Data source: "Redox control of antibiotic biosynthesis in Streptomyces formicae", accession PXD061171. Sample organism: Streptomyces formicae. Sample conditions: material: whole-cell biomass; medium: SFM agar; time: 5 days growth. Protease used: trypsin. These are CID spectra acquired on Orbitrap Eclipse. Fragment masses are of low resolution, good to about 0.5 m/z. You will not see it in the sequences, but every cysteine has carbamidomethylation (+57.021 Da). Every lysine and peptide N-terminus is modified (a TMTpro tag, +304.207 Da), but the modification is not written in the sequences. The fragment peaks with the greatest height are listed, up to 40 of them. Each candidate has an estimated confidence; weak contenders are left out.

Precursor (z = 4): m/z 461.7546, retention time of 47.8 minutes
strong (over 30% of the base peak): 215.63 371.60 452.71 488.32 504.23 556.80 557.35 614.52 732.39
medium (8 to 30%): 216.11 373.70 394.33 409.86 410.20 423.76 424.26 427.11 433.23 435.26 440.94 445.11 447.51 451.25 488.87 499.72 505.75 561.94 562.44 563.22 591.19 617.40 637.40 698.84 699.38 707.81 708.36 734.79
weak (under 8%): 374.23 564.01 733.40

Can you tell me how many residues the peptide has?
14 residues in total.

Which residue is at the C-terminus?
That is arginine (R).

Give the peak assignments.
y3++ +VRR	215.63
y7++	423.76
y8++ +E	488.32
y9++ +H	556.80
y9+++	371.60
y10++ +D	614.52
y10+++	410.20
y13++ +GAL	734.79
b2 +AG	433.23
b3 +A	504.23
b4 +L	617.40
b5 +D	732.39
b6++ +H	435.26
b7++ +E	499.72
b11++	707.81
b5 M+1	733.40

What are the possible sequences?
AGALDHESLSEVRR
Probability correct: 99%
Next best: -

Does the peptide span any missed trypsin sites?
1 in total, after R13.

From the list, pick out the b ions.
b2, b3, b4, b5, b6, b7 and b11.

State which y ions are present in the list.
y3, y7, y8, y9, y10 and y13.

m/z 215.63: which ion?
m/z 215.63 is y3++: the last 3 residues (VRR), charge 2+.